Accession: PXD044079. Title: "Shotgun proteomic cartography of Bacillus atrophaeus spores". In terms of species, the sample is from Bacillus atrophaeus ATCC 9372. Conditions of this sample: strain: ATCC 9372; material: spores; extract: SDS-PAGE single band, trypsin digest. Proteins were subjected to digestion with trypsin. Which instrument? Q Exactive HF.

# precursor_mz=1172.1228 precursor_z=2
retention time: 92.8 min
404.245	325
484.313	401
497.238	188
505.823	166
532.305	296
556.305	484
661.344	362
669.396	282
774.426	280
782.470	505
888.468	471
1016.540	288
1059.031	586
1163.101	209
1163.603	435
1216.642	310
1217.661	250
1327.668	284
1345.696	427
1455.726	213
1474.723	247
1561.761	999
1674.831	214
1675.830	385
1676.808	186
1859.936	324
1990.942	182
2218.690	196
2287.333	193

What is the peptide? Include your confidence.
- LIKEGQISEETVQNIEQSVAK, 99%

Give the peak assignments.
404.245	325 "y4"
484.313	401 "b4"
497.238	188 "?"
505.823	166 "?"
532.305	296 "y5"
556.305	484 "?"
661.344	362 "y6"
669.396	282 "b6"
774.426	280 "y7"
782.470	505 "b7"
888.468	471 "y8"
1016.540	288 "y9"
1059.031	586 "y19²⁺"
1163.101	209 "p-H2O²⁺"
1163.603	435 "p-NH3²⁺"
1216.642	310 "y11"
1217.661	250 "?"
1327.668	284 "y12-H2O"
1345.696	427 "y12"
1455.726	213 "?"
1474.723	247 "y13"
1561.761	999 "y14"
1674.831	214 "y15"
1675.830	385 "y15 M+1"
1676.808	186 "?"
1859.936	324 "y17"
1990.942	182 "?"
2218.690	196 "?"
2287.333	193 "?"

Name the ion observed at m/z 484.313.
For m/z 484.313, the assignment is b4: the first 4 residues (LIKE), charge 1+.

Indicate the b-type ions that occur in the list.
b4, b6 and b7.

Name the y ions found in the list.
y4, y5, y6, y7, y8, y9, y11, y12, y13, y14, y15, y17 and y19.